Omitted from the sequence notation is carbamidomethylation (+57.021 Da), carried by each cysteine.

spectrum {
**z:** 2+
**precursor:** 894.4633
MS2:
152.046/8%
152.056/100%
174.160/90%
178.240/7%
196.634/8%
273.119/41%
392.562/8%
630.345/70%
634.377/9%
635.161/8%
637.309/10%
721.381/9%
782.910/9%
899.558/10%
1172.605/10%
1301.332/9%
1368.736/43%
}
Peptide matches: {"SGQFPVIENSVPVGETK": "probable"}
Mods: none; Mass error: +1.1 ppm; Share of listed intensity explained: 36%; Bonds covered: 4 of 16; From protein: Condensin complex subunit capg-1 (capg-1, G5EFJ4); Species: Caenorhabditis elegans; Precursor neutral mass: 1786.912 Da
Explained peaks: b3+ = 273.119 | y6+ = 630.345 | y11+ = 1172.605 | y13+ = 1368.736

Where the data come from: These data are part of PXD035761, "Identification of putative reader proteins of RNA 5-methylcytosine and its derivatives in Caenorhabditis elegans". This one is from Caenorhabditis elegans. Experimental condition: material: whole worm lysate, RNA bait pulldown; time: gravid adult; medium: NGM plates with E. coli HB101. Proteolysis was carried out with trypsin. Run on Q Exactive. Note that fragments of known charge are reported as if singly charged.